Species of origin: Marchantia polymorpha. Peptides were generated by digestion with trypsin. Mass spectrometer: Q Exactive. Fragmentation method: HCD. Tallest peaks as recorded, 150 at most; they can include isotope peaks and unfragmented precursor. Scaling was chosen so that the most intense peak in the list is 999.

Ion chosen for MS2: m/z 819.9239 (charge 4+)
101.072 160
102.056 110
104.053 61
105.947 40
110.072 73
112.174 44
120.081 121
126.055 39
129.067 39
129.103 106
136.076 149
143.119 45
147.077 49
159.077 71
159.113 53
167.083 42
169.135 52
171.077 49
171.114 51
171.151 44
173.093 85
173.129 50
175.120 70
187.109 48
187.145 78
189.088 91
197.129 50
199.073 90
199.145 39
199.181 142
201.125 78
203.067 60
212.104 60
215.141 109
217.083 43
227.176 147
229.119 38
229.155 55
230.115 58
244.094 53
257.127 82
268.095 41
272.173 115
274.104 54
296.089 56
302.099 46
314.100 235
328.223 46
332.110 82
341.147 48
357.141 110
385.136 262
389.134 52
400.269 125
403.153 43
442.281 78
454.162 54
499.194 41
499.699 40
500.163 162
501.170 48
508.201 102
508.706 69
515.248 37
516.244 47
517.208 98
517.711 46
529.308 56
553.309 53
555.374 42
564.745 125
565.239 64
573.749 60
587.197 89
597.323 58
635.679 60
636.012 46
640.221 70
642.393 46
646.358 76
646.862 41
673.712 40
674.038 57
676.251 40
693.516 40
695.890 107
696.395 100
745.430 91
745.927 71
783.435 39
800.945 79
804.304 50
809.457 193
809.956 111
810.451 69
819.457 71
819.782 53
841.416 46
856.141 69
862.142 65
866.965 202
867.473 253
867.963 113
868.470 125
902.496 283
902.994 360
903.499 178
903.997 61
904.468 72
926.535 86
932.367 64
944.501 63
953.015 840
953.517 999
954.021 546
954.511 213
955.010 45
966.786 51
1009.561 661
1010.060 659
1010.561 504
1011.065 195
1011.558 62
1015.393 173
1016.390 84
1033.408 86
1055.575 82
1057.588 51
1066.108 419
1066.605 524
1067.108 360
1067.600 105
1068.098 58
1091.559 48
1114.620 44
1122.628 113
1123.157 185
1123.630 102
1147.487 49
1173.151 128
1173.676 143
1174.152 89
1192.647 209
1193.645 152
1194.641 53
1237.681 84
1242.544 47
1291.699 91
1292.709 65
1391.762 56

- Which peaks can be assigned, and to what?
  175.120: y1; 272.173: y2; 400.269: y3; 529.308: y4; 642.393: y5; 926.535: y8; 1055.575: y9; 1192.647: y10; 1291.699: y11; 646.358: y11++; 695.890: y12++; 745.430: y13++; 809.457: y14++; 866.965: y15++; 902.496: y16++; 953.015: y17++; 635.679: y17+++; 1009.561: y18++; 1066.108: y19++; 1122.628: y20++; 1173.151: y21++; 217.083: b2; 332.110: b3; 403.153: b4; 676.251: b7; 804.304: b8; 932.367: b9; 1033.408: b10; 800.945: y14-NH3++; 944.501: y17-NH3++; 1057.588: y19-NH3++; 199.073: b2-H2O; 314.100: b3-H2O; 385.136: b4-H2O; 500.163: b5-H2O; 587.197: b6-H2O; 1015.393: b10-H2O; 1242.544: b12-NH3; 102.056: a1; 189.088: a2; 159.077: internal SA; 171.151: internal VV-CO; 173.093: internal TA; 187.145: internal TL-CO; 197.129: internal TL-H2O; 199.145: internal VV; 199.181: internal LL-CO; 203.067: internal SD; 212.104: internal QT-H2O; 215.141: internal TL; 227.176: internal LL; 230.115: internal QT; 244.094: internal DQ; 257.127: internal QQ; 274.104: internal SDA; 302.099: internal DAD; 328.223: internal TLL; 389.134: internal SDAD; 101.072: imm. Q; 110.072: imm. H; 501.170: b5-H2O isotope; 636.012: y17+++ isotope; 646.862: y11++ isotope; 696.395: y12++ isotope; 745.927: y13++ isotope; 809.956: y14++ isotope; 810.451: y14++ 2nd isotope; 867.473: y15++ isotope; 902.994: y16++ isotope; 903.499: y16++ 2nd isotope; 903.997: y16++ 3rd isotope; 953.517: y17++ isotope; 954.021: y17++ 2nd isotope; 1010.060: y18++ isotope; 1010.561: y18++ 2nd isotope; 1011.065: y18++ 3rd isotope; 1016.390: b10-H2O isotope; 1066.605: y19++ isotope; 1067.108: y19++ 2nd isotope; 1193.645: y10 isotope; 1194.641: y10 2nd isotope; 1292.709: y11 isotope

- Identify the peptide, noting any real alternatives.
    ESDADSAQQTLLITADQVVVHEGNILEKPR - 99%

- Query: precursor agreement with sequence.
  m/z calculated: 819.9231. Resulting error: +1.0 ppm.

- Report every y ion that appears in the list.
  y1, y2, y3, y4, y5, y8, y9, y10, y11, y12, y13, y14, y15, y16, y17, y18, y19, y20 and y21.

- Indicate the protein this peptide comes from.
  Maf-like protein (Mp_7g12230, A0AAF6BYP5), residues 69 to 98; the same sequence is also encoded elsewhere (other genes: 1).